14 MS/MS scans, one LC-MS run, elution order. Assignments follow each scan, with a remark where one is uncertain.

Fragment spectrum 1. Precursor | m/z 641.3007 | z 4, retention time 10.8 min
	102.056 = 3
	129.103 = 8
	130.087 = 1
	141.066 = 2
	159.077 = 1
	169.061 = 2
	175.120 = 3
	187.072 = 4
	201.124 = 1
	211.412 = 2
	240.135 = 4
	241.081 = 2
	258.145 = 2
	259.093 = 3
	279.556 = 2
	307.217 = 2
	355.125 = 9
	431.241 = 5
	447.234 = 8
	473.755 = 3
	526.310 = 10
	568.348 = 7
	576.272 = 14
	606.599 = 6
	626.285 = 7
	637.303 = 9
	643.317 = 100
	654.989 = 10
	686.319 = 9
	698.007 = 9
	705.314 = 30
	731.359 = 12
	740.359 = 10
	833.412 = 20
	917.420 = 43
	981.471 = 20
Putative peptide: unassigned

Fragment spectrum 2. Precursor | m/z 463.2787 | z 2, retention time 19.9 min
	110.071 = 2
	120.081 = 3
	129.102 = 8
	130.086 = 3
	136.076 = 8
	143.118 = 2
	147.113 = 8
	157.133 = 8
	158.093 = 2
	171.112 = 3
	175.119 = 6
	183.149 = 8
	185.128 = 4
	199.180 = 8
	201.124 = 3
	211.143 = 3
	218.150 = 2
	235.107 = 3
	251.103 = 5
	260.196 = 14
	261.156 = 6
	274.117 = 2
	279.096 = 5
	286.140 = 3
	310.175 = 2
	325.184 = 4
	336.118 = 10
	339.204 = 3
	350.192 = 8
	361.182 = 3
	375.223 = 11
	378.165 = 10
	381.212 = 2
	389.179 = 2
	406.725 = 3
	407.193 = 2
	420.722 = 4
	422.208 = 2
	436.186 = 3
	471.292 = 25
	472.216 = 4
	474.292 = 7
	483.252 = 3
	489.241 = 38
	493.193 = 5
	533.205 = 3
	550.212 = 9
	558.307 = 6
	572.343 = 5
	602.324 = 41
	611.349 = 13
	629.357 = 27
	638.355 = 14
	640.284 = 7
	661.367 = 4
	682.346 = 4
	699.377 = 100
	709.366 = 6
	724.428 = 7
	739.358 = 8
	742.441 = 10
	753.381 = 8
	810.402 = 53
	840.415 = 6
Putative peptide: LLPLQADR
Match confidence: 85%
Alternatives: another sequence or form (confidence 15%)
Annotation:
mz,ion
158.09,y1-NH3
175.12,y1
199.18,a2
339.20,int(PLQ)
350.19,y6^2
361.18,y3
472.22,y4-NH3
489.24,y4
602.32,y5
682.35,y6-NH3
699.38,y6

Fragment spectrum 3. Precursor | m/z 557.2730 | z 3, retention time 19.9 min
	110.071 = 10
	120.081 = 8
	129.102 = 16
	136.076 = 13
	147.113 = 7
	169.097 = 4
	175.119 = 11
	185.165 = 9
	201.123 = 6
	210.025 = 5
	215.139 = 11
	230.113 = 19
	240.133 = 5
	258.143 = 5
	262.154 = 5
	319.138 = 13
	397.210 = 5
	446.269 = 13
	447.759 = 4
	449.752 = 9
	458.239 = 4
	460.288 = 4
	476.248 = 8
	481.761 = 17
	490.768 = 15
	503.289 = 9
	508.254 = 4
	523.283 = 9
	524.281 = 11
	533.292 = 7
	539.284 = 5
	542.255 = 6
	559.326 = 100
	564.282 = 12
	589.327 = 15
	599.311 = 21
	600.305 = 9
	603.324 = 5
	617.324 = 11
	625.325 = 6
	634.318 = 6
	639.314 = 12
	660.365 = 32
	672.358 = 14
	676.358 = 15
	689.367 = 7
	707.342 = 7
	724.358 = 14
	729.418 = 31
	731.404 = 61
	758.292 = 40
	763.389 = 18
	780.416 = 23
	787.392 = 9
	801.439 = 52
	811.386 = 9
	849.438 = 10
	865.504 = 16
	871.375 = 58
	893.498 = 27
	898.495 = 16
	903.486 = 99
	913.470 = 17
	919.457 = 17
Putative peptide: no confident match

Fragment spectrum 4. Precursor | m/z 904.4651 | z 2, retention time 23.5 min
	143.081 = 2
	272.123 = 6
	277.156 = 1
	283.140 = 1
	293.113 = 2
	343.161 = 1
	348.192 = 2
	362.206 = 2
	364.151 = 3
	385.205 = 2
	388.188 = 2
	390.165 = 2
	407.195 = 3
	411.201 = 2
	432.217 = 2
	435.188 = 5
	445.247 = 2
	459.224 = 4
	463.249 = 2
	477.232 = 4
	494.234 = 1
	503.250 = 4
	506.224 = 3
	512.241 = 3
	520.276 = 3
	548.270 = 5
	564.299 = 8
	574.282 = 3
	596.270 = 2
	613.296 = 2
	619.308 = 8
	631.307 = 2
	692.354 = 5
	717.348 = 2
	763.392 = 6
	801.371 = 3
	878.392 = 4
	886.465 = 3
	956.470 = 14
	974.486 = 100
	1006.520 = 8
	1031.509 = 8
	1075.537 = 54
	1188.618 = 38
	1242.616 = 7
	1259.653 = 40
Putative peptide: none found

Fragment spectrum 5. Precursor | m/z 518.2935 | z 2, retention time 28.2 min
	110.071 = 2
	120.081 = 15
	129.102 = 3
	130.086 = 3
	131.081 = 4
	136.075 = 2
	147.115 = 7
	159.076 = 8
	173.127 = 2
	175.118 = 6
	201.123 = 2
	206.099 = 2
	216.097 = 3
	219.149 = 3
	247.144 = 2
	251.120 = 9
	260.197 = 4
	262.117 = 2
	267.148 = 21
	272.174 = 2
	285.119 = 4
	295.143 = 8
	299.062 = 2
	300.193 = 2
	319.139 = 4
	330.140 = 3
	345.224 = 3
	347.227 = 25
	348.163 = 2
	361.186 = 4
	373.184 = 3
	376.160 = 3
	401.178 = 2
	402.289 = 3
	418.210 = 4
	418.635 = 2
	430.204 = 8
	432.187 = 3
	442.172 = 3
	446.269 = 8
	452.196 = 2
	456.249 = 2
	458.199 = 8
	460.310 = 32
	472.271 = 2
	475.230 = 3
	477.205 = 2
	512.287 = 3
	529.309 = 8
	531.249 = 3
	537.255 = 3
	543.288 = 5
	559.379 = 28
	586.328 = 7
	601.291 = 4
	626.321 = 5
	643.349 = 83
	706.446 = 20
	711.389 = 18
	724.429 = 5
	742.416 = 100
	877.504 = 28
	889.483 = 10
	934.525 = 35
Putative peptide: TGRRYGLGR
Match confidence: 25%
Alternatives: another sequence or form (confidence 75%)
Annotation:
mz,ion
131.08,a2
136.08,immonium Y
159.08,b2
175.12,y1
345.22,y3
877.50,y7
934.53,y8

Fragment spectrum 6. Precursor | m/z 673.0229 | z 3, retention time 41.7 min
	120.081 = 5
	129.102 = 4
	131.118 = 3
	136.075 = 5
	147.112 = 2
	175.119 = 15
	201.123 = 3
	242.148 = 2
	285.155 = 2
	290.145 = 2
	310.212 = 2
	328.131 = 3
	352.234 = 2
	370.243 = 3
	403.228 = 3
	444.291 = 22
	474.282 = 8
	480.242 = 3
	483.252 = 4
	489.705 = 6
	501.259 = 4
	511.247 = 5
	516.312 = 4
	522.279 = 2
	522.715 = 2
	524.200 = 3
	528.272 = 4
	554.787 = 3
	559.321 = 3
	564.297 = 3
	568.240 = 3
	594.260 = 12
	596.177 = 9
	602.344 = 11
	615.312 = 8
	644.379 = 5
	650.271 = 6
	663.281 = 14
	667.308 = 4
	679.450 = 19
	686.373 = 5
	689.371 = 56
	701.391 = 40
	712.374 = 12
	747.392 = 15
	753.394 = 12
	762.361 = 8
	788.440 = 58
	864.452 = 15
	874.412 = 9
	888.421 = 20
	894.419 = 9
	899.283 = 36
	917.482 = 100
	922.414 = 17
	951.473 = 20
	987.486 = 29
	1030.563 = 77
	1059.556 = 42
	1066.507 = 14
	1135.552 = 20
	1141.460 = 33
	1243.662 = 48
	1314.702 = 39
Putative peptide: none found

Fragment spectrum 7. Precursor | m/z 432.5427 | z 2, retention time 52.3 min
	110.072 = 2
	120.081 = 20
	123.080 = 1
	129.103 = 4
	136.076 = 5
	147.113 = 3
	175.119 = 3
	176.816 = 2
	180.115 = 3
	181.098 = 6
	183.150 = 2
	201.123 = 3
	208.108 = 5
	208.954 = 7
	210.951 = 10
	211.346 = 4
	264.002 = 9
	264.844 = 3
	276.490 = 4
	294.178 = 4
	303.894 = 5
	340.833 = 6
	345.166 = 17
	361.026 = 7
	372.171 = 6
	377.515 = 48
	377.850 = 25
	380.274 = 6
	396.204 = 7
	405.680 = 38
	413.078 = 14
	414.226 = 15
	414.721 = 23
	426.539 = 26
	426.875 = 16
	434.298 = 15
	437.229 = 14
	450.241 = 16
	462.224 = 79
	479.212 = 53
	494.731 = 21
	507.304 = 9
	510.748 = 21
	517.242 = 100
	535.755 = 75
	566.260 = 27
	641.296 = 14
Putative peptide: not identified

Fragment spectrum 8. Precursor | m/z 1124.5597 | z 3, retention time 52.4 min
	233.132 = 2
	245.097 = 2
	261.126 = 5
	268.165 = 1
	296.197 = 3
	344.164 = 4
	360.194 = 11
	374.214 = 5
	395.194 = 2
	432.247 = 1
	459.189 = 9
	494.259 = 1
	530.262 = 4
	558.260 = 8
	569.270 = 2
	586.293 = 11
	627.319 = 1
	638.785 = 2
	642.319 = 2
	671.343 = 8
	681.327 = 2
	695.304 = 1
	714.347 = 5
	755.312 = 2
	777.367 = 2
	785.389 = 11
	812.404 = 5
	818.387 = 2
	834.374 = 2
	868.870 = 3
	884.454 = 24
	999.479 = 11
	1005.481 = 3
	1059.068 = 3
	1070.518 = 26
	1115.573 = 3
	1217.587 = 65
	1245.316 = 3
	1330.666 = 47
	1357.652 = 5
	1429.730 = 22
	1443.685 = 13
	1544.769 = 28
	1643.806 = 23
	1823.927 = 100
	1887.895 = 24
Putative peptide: none found

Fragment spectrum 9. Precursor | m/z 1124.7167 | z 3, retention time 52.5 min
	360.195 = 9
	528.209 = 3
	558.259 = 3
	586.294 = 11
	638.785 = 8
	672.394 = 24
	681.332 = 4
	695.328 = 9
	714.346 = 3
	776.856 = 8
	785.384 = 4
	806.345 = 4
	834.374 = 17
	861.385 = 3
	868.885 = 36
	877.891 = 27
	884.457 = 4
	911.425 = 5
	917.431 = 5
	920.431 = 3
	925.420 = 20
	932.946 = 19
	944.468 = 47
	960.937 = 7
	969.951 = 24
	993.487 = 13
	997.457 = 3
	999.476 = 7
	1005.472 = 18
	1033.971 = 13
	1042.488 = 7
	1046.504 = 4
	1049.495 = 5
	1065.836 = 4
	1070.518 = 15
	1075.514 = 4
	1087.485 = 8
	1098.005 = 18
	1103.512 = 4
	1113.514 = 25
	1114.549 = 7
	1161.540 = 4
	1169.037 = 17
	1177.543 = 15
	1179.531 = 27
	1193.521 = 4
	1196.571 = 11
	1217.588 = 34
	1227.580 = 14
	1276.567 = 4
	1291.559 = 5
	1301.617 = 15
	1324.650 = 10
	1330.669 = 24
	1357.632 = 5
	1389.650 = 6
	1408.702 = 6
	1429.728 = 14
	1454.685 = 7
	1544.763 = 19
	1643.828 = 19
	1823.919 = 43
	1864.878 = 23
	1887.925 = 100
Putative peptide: unassigned

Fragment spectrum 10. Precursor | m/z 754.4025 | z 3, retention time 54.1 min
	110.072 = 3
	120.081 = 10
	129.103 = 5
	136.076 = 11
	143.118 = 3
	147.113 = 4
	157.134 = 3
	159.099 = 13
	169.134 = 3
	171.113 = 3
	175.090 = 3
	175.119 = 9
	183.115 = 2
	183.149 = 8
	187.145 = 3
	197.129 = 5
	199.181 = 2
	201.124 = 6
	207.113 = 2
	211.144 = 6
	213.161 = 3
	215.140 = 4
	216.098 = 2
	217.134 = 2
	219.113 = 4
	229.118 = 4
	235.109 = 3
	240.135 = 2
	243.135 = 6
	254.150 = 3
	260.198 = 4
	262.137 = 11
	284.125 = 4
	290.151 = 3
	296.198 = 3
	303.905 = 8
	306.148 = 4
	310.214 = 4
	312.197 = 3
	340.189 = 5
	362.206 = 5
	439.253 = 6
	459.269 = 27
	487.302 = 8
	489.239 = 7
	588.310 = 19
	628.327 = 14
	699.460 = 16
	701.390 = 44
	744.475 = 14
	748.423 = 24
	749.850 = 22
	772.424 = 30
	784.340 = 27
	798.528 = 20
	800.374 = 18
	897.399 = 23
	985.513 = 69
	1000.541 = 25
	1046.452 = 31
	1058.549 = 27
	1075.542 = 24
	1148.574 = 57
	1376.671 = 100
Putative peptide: unassigned

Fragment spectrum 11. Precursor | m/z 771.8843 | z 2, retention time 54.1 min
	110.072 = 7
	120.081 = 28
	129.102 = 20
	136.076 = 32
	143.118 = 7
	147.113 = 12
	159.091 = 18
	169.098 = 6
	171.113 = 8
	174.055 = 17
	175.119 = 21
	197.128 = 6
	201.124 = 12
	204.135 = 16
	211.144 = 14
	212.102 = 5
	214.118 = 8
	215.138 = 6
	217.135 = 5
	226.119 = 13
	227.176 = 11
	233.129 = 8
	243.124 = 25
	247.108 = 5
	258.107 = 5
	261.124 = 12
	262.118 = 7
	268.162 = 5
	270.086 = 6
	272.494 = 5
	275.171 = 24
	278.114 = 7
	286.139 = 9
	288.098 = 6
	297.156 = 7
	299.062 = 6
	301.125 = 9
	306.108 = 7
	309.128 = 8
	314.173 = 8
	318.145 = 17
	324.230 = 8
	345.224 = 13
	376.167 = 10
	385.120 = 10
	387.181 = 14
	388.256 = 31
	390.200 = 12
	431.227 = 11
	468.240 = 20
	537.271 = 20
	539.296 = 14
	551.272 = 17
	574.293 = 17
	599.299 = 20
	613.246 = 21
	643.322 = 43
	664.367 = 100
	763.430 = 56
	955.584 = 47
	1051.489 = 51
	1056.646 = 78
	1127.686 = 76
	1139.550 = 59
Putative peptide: unassigned

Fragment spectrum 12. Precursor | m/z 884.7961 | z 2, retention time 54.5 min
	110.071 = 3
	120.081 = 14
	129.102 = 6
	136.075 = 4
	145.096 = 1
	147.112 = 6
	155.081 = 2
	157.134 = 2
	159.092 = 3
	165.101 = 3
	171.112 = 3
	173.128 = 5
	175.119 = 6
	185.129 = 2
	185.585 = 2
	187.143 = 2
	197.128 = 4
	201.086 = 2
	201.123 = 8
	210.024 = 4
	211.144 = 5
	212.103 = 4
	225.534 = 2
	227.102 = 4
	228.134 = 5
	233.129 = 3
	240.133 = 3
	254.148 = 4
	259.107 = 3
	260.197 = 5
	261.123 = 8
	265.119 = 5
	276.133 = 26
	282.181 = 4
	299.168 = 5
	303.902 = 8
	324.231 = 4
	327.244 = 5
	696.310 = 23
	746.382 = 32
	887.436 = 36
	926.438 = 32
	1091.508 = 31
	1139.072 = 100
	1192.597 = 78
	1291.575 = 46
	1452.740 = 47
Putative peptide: unknown

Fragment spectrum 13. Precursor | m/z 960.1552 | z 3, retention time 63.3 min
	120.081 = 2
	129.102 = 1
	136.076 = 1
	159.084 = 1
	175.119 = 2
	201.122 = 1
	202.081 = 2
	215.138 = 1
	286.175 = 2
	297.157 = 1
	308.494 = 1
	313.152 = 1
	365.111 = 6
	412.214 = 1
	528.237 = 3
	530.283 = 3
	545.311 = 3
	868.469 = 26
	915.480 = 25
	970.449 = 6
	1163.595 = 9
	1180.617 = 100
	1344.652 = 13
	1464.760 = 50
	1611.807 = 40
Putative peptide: no confident match

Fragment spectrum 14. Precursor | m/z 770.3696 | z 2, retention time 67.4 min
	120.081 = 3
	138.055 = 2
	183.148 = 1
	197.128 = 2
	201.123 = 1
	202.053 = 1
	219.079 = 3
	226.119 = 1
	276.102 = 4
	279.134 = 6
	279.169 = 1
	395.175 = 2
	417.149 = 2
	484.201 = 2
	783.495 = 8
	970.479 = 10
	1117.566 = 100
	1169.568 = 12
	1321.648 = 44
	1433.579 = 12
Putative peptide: no peptide assigned

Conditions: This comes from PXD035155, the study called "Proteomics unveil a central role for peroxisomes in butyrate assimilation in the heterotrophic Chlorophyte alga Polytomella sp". The biological source of the sample is Polytomella sp. SAG 198.80. The study asks which metabolic pathways let the non-photosynthetic green alga Polytomella sp. assimilate butyrate, a volatile fatty acid found in dark fermentation effluents. Cells were grown on acetate or butyrate at 1 gC/L, sampled in exponential phase and compared by label-free quantitative proteomics, with three biological replicates per carbon source. Sample conditions: strain: SAG 198.80; material: cells; medium: HBP medium with butyrate (1 gC/L); time: exponential growth phase. The digestion used trypsin. Analysis was carried out on Q Exactive HF.